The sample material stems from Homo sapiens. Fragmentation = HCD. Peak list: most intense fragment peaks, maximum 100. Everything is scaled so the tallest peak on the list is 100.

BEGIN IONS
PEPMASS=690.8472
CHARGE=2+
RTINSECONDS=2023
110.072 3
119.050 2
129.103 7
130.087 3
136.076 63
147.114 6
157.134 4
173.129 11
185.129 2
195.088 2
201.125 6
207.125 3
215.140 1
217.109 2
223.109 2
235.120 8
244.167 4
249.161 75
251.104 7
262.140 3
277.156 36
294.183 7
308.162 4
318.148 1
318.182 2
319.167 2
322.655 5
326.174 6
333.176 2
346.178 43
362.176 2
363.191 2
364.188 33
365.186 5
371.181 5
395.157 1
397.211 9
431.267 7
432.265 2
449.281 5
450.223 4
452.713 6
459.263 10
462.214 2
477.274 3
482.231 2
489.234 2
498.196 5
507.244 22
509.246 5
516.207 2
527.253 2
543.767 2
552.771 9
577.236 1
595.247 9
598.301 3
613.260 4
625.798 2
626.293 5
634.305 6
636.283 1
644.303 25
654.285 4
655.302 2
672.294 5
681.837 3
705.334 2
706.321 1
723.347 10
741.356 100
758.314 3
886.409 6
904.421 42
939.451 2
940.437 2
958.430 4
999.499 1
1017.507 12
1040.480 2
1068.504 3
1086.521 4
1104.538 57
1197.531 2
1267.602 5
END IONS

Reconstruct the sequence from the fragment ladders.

The precursor at m/z 690.8472 with charge 2+ has a neutral mass of 1379.680 Da.

y fragments, read from the C-terminus, starting with one water and one proton (19.018):
y1 147.114: +128.096 = K
y2 262.140: +115.026 = D
y3 363.191: +101.051 = T
y4 450.223: +87.032 = S
y5 507.244: +57.021 = G
y6 644.303: +137.059 = H
y7 741.356: +97.053 = P
y8 904.421: +163.065 = Y
y9 1017.507: +113.086 = L/I
y10 1104.538: +87.031 = S
y11 1267.602: +163.064 = Y
Between the last y ion and the whole peptide (MH+): 113.09 = L/I

We read the b series from the N-terminus, starting from a proton (1.007):
b2 277.156: +276.149 = a mass that would fit L/I + Y
b3 364.188: +87.032 = S
b4 477.274: +113.086 = L/I

So the match is LYSIYPHGSTDK, and its mass works out to 1379.672 Da. Telling L from I takes more than these masses.

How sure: 99%
Assigned peaks:
110.072 Imm-H
129.103 y1-H2O
130.087 y1-NH3
136.076 Imm-Y
147.114 y1
173.129 internal-SI-CO
195.088 internal-HG
201.125 internal-SI
207.125 internal-PH-CO
223.109 internal-YS-CO
235.120 internal-PH
249.161 a2
251.104 internal-YS
262.140 y2
277.156 b2
322.655 y6²⁺
346.178 b3-H2O
362.176 y7-H2O²⁺
363.191 y3
364.188 b3
371.181 y7²⁺
449.281 a4
450.223 y4
452.713 y8²⁺
459.263 b4-H2O
477.274 b4
489.234 y5-H2O
507.244 y5
527.253 internal-YSIY
543.767 y10-H2O²⁺
552.771 y10²⁺
595.247 internal-PHGSTD
626.293 y6-H2O
634.305 y11²⁺
644.303 y6
681.837 precursor-H2O²⁺
723.347 y7-H2O
741.356 y7
886.409 y8-H2O
904.421 y8
999.499 y9-H2O
1017.507 y9
1086.521 y10-H2O
1104.538 y10
1267.602 y11